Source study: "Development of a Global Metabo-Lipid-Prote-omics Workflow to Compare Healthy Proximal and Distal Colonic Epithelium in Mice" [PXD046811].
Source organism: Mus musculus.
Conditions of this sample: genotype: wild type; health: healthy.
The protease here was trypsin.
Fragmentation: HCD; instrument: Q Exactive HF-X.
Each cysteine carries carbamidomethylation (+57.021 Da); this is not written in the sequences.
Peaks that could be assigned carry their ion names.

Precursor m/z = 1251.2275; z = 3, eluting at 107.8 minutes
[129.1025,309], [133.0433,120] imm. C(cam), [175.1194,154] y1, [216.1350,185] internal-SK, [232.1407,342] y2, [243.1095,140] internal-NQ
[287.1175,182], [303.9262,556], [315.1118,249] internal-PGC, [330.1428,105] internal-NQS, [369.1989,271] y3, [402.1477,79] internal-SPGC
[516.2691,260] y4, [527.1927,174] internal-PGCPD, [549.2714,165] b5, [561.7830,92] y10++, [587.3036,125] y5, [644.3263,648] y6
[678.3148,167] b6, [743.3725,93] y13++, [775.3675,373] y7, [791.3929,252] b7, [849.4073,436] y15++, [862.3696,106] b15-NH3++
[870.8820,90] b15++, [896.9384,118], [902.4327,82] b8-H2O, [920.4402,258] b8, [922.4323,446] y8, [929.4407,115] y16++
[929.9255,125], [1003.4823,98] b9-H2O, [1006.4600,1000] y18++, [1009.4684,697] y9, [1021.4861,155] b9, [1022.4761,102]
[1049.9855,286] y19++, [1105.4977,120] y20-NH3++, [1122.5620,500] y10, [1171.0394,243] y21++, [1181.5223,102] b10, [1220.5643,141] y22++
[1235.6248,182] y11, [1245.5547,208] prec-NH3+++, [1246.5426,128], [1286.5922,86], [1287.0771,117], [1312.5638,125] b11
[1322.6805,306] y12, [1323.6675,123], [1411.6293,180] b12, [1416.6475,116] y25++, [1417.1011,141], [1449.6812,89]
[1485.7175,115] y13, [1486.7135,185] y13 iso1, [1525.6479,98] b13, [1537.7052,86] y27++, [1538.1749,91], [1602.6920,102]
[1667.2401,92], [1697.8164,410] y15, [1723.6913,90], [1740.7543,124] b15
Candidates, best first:
1) GFSKEELETCMVNQSPGCPDYSILSFMGAFHGR | very high, 99%
Modifications: only the fixed ones
Protein match: 4-aminobutyrate aminotransferase, mitochondrial (Abat, P61922)
Taxon: Mus musculus
Measured neutral mass: 3750.661 Da
Order taken from the database: G1-E5, P16-G17, P19-D20